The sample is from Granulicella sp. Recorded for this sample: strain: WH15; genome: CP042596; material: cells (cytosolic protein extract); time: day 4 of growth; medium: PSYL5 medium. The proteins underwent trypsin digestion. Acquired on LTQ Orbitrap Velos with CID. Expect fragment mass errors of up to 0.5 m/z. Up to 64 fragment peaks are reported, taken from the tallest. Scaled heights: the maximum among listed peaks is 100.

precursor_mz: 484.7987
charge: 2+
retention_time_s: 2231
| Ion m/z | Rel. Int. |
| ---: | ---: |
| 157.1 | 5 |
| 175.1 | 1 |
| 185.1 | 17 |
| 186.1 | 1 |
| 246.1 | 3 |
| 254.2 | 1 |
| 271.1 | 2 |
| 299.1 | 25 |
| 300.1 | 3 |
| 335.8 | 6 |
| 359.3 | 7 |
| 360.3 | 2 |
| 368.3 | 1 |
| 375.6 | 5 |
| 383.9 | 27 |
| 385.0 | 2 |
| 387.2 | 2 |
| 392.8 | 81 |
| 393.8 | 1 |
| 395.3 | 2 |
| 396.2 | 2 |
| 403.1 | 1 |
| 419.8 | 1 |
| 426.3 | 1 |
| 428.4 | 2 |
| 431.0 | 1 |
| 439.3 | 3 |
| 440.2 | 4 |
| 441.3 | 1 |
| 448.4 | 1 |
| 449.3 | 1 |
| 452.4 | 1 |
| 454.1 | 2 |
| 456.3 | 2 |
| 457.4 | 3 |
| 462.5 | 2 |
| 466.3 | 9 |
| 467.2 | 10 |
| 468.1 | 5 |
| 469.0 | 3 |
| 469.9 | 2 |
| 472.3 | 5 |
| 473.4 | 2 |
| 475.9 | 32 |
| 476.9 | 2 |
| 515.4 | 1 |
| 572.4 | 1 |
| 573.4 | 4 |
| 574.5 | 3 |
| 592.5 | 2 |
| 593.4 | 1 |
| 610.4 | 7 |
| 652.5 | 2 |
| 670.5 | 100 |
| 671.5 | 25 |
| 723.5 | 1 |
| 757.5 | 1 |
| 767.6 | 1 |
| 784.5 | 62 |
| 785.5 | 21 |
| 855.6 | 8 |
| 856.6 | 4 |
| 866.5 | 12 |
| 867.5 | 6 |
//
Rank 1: IANPTILAR
Assignment confidence: very high
Elemental formula: C43H77N13O12 | Monoisotopic mass: 967.5815 Da | Precursor mass error: +1.4 ppm | Backbone bonds with an ion: 7 of 8 | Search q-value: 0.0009 | Precursor neutral mass: 967.583 Da | Order not fixed by the main ion series: A8-R9
Interpreted peaks:
m/z 246.1: y2
m/z 359.3: y3
m/z 472.3: y4
m/z 573.4: y5
m/z 670.5: y6
m/z 335.8: y6^2
m/z 784.5: y7
m/z 392.8: y7^2
m/z 855.6: y8
m/z 428.4: y8^2
m/z 185.1: b2
m/z 299.1: b3
m/z 610.4: b6
m/z 383.9: y7-H2O^2
m/z 592.5: b6-H2O
m/z 475.9: precursor-H2O^2
m/z 360.3: y3 isotope
m/z 671.5: y6 isotope
m/z 785.5: y7 isotope
m/z 856.6: y8 isotope